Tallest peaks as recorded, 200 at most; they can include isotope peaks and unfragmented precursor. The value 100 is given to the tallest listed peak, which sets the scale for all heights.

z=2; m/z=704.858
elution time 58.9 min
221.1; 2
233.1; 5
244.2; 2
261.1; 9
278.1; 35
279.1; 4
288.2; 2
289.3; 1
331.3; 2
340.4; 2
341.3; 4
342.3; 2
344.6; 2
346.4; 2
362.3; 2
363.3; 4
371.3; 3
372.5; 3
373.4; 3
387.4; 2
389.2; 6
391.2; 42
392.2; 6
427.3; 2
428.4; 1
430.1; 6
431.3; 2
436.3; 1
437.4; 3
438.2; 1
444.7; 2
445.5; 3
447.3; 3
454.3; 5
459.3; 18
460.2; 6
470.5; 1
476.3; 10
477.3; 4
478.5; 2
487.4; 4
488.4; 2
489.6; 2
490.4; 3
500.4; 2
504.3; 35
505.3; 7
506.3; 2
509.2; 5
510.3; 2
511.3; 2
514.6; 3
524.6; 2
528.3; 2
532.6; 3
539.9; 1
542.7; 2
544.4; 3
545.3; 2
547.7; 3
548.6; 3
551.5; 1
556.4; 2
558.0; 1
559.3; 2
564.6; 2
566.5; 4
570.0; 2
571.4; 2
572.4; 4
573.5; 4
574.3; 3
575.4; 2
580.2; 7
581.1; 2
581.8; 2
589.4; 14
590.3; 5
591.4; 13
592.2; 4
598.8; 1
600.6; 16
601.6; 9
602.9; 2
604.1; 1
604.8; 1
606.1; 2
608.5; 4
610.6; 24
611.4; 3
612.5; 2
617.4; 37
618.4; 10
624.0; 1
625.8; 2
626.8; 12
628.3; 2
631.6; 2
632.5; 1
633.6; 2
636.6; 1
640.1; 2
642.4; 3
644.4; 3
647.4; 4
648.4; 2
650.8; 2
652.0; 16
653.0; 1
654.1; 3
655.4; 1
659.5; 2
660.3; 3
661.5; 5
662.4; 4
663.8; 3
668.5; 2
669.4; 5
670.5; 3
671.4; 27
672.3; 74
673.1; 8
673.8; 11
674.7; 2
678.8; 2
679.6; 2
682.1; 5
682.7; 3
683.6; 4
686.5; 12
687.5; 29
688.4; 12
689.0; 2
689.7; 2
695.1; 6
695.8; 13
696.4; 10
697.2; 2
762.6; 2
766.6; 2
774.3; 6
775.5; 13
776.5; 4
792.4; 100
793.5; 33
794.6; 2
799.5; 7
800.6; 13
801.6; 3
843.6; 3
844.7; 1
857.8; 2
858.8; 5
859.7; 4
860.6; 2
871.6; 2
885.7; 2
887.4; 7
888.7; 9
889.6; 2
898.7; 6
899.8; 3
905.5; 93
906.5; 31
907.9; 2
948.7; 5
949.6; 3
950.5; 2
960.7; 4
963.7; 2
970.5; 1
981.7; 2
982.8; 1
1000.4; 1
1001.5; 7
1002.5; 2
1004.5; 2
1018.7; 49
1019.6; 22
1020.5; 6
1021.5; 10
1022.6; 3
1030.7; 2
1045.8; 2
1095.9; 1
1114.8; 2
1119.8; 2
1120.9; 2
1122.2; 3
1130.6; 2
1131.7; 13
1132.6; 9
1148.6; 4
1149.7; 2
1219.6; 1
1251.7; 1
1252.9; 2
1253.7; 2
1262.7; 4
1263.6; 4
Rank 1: YNIILSNSDQNK
ID confidence: 99%
Could also be: none
Formula: C60H97N17O22
Theoretical neutral mass: 1407.6994 Da
Matched intensity: 46%
Cleavages seen: 8 of 11
Source protein: Catabolite control protein A (HNR31_000587, A0A7W0BXQ5)
Location: 91-102
Protein's organism: Thermaerobacillus caldiproteolyticus
Measured neutral mass: 1407.701 Da
Annotation:
| m/z | ion |
|---|---|
| 792.4 | y7 |
| 905.5 | y8 |
| 1018.7 | y9 |
| 391.2 | b3 |
| 617.4 | b5 |
| 278.1 | b2 |
| 504.3 | y4 or b4 |
| 793.5 | y7 iso1 |
| 906.5 | y8 iso1 |
| 1019.6 | y9 iso1 |
| 589.4 | a5 |
| 1131.7 | y10 |
| 591.4 | y5 |
| 695.8 | parent-H2O²⁺ |
| 686.5 | b6-H2O |
| 476.3 | a4 |
| 618.4 | b5 iso1 |
| 1132.6 | y10 iso1 |
| 261.1 | b2-NH3 or y2 |
| 1001.5 | y9-NH3 |
| 389.2 | y3 |
| 392.2 | b3 iso1 |
| 592.2 | y5 iso1 |
| 1148.6 | b10 |
| 363.3 | a3 |
| 1262.7 | b11 |
| 371.3 | y3-H2O |
| 1149.7 | b10 iso1 |
| 1130.6 | b10-H2O |

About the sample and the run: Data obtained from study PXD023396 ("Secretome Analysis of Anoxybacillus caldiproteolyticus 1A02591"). In terms of species, the sample is from Thermaerobacillus caldiproteolyticus. Secreted proteases of a thermophilic deep-sea hydrothermal vent bacterium were surveyed to understand its role in organic nitrogen degradation. The strain was grown in casein medium and the culture supernatant proteome was analysed in a single run. Sample details: strain: 1A02591; material: culture supernatant (secretome); medium: casein medium (0.3% casein, 0.2% yeast extract, artificial seawater, pH 7.5); time: 12 h growth at 55°C; extract: TCA/acetone precipitated proteins, trypsin digest; genome: JAEILW000000000. The peptides result from digestion with trypsin. MS2 spectra: CID, acquired on LTQ Orbitrap Elite. Expect fragment mass errors of up to 0.5 m/z.